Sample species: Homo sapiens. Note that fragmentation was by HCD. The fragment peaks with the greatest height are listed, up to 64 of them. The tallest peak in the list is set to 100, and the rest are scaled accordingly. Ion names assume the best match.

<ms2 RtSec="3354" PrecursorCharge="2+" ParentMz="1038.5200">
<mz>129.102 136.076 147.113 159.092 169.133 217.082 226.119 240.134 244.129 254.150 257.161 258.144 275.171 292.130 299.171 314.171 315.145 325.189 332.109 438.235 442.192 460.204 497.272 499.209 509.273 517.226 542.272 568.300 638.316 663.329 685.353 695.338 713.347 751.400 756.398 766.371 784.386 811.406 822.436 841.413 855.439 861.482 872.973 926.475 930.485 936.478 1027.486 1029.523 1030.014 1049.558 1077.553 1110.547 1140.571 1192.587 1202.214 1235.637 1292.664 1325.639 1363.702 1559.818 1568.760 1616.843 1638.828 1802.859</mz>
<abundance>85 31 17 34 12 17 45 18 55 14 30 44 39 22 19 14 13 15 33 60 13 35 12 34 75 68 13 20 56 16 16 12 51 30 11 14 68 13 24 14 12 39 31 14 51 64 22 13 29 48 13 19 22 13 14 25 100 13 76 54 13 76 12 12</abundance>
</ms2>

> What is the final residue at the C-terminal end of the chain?
Lysine (K)

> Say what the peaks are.
147.113 (y1); 275.171 (y2); 438.235 (y3); 509.273 (y4); 638.316 (y5); 751.400 (y6); 822.436 (y7); 936.478 (y8); 1049.558 (y9); 1235.637 (y10); 1292.664 (y11); 1363.702 (y12); 1559.818 (y14); 1616.843 (y15); 872.973 (y16 2+); 930.485 (y17 2+); 217.082 (b2); 332.109 (b3); 460.204 (b4); 517.226 (b5); 713.347 (b7); 784.386 (b8); 841.413 (b9); 1027.486 (b10); 1140.571 (b11); 1325.639 (b13); 663.329 (b13 2+); 129.102 (y1-H2O); 257.161 (y2-H2O); 258.144 (y2-NH3); 442.192 (b4-H2O); 695.338 (b7-H2O); 766.371 (b8-H2O); 685.353 (a7); 1029.523 (precursor-H2O 2+); 1030.014 (precursor-NH3 2+); 244.129 (int(DK)); 254.150 (int(GPV)); 292.130 (int(YQ)); 299.171 (int(INA)); 314.171 (int(ALE)); 315.145 (int(AGW)); 325.189 (int(GPVA)); 136.076 (imm(Y)); 159.092 (imm(W))

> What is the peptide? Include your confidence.
1. TDDKGPVAGWINALEAYQK - confident, 99%

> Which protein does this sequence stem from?
Cytosolic non-specific dipeptidase (CNDP2, Q96KP4), residues 131 to 149.